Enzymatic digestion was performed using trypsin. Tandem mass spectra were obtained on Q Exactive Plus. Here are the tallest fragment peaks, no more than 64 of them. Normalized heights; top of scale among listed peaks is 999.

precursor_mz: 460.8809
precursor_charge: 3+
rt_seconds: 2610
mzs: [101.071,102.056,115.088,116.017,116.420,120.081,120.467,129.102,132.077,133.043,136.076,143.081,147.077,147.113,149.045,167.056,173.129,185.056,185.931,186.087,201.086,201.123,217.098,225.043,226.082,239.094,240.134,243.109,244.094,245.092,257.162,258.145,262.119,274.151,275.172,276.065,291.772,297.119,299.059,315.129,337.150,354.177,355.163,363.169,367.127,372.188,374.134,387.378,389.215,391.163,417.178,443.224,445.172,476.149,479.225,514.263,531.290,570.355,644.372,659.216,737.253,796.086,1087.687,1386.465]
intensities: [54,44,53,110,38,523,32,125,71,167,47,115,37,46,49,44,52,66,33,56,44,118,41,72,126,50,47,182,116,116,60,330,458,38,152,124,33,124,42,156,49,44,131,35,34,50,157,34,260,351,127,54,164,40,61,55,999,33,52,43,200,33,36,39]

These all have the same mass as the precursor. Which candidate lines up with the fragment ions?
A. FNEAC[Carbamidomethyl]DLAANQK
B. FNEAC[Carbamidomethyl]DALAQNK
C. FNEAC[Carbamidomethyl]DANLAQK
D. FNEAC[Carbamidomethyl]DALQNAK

Result: A, FNEAC[Carbamidomethyl]DLAANQK.

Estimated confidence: almost certain, 99%
Peak assignments: imm(Q) at 101.071; imm(E) at 102.056; internal-AA-CO at 115.088; imm(F) at 120.081; y1-H2O at 129.102; imm(C(cam)) at 133.043; internal-AA at 143.081; y1 at 147.113; internal-AN at 186.087; internal-EA at 201.086; internal-NE-H2O at 226.082; internal-NQ at 243.109; internal-NE at 244.094; b2-NH3 at 245.092; y2-H2O at 257.162; y2-NH3 at 258.145; b2 at 262.119; y2 at 275.172; internal-C[Carbamidomethyl]D at 276.065; internal-NEA-H2O at 297.119; internal-NEA at 315.129; a3 at 363.169; y3-NH3 at 372.188; b3-NH3 at 374.134; y3 at 389.215; b3 at 391.163; y4-NH3 at 443.224; b4-NH3 at 445.172; y5-NH3 at 514.263; y5 at 531.290; y6 at 644.372; b6 at 737.253